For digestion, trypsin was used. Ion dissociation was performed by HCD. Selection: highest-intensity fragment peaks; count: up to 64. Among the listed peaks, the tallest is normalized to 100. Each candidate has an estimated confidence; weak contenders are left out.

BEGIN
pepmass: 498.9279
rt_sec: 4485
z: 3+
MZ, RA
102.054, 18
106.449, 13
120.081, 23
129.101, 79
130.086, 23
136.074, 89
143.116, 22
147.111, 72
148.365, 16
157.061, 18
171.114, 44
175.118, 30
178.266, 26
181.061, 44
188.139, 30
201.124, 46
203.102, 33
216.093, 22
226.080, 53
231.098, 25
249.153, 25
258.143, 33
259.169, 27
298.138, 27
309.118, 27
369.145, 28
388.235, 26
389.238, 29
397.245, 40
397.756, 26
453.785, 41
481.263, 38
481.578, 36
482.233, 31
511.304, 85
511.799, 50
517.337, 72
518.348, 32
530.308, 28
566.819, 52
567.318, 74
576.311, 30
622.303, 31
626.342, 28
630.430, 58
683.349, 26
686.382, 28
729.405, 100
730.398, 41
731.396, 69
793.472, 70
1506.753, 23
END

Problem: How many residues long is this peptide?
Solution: The peptide has 12 residues.

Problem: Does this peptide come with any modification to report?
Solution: Negative.

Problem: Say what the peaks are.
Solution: a1+ at 102.054; y1-H2O+ at 129.101; y1-NH3+ at 130.086; imm Y at 136.074; y1+ at 147.111; int(TE-CO) at 203.102; b2-H2O+ at 226.080; int(TE) at 231.098; y2-H2O+ at 258.143; y4++ at 259.169; y6-H2O++ at 388.235; y3+ at 389.238; y6++ at 397.245; y7++ at 453.785; y8++ at 511.304; y4+ at 517.337; y9-H2O++ at 566.819; y9-NH3++ at 567.318; y10++ at 626.342; y5+ at 630.430; y6+ at 793.472

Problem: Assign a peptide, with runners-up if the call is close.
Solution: ENTEDLYIKIEK
Certainty: firm